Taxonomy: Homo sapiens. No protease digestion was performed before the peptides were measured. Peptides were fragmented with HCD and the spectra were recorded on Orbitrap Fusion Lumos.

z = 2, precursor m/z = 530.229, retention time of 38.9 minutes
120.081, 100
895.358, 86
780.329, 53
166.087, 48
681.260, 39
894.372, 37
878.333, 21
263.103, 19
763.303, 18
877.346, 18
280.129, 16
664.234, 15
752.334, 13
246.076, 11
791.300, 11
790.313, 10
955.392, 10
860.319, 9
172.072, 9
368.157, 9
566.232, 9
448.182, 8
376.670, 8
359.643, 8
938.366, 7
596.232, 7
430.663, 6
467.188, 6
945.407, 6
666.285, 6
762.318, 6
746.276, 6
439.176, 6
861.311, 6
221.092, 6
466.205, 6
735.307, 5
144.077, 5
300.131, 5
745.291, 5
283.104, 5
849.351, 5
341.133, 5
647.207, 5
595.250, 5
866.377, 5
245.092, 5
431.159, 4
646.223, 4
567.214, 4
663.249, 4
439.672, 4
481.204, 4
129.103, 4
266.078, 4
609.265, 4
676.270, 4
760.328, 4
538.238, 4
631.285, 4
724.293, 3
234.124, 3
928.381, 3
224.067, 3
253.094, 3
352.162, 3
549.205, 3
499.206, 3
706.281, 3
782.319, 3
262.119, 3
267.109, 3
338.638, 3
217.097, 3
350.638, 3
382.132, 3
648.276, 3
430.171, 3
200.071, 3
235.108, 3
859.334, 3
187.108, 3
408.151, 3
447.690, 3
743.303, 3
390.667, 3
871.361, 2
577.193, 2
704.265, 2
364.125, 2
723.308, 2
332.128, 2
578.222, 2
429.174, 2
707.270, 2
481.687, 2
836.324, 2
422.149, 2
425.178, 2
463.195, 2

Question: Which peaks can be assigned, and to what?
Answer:
immonium F	120.081
a2	144.077
y1	166.087
b2	172.072
internal HD	253.094
y2-H2O	262.119
y2-NH3	263.103
internal EH	267.109
y2	280.129
b3-NH3	283.104
b3	300.131
b6-H2O^2	332.128
b6^2	341.133
internal HDV	352.162
b7^2	390.667
b4	429.174
b8-NH3^2	439.176
b8^2	447.690
internal HDVN	466.205
internal EHDV	481.204
a5	538.238
b5-NH3	549.205
b5	566.232
y5	631.285
b6-H2O	663.249
b6-NH3	664.234
b6	681.260
y6-NH3	743.303
a7	752.334
y6	760.328
b7-H2O	762.318
b7-NH3	763.303
b7	780.329
a8	866.377
y7-NH3	871.361
b8-NH3	877.346
b8	894.372
y8-NH3	928.381
y8	945.407

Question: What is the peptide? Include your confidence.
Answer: NGQEHDVNF, very high, 99%

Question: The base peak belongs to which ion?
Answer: The peak at m/z 120.081 is immonium F: the immonium ion of phenylalanine.

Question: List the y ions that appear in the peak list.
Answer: y1, y2, y5, y6 and y8.

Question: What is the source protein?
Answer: Carbamoyl-phosphate synthase [ammonia], mitochondrial (CPS1, P31327), residues 963 to 971.